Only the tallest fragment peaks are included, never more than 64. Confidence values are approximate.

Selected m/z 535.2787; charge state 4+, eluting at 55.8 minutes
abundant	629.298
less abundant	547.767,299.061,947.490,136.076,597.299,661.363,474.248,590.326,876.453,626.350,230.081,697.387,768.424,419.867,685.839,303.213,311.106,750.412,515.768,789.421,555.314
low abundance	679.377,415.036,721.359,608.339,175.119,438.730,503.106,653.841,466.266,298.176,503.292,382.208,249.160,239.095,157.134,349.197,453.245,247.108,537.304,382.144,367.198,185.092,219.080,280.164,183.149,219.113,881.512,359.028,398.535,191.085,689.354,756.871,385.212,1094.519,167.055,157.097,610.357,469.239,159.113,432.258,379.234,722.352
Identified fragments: 175.119 [y1 +R]; 303.213 [y2 +K]; 432.258 [y3 +E]; 503.292 [y4 +A]; 590.326 [y5 +S]; 661.363 [y6 +A]; 789.421 [y7 +Q]; 876.453 [y8 +S]; 438.730 [y8++]; 947.490 [y9 +A]; 474.248 [y9++]; 1094.519 [y10 +M[+15.9949]]; 547.767 [y10++]; 629.298 [y11++ +Y]; 419.867 [y11+++]; 685.839 [y12++ +I]; 721.359 [y13++ +A]; 756.871 [y14++ +A]; 185.092 [b2 +SP]; 298.176 [b3 +I]; 385.212 [b4 +S]; 555.314 [b6 +VA]; 626.350 [b7 +A]; 697.387 [b8 +A]; 768.424 [b9 +A]; 881.512 [b10 +I]; 515.768 [y10-CH4SO++]; 597.299 [y11-CH4SO++]; 653.841 [y12-CH4SO++]; 280.164 [b3-H2O]; 367.198 [b4-H2O]; 466.266 [b5-H2O]; 537.304 [b6-H2O]; 608.339 [b7-H2O]; 679.377 [b8-H2O]; 750.412 [b9-H2O]; 157.097 [a2]; 191.085 [M[+15.9949]A-CO internal]; 219.080 [M[+15.9949]A internal]; 311.106 [YM[+15.9949] internal]; 382.144 [YM[+15.9949]A internal]; 136.076 [Imm-Y]
Proposed peptides:
1. SPISVAAAAIYM[+15.9949]ASQASAEKR	98%
Molecular formula: C91H152N26O31S; Monoisotopic mass: 2137.0838 Da; Precursor mass error: +0.9 ppm; Backbone bonds with an ion: 18 of 20; From protein: Transcription initiation factor IIB (GTF2B, Q00403); Neutral mass: 2137.086 Da; Order taken from the database: S1-P2, V5-A6

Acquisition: The sample originates from Homo sapiens. The peptides come from proteins digested with trypsin. Ions fragmented via HCD.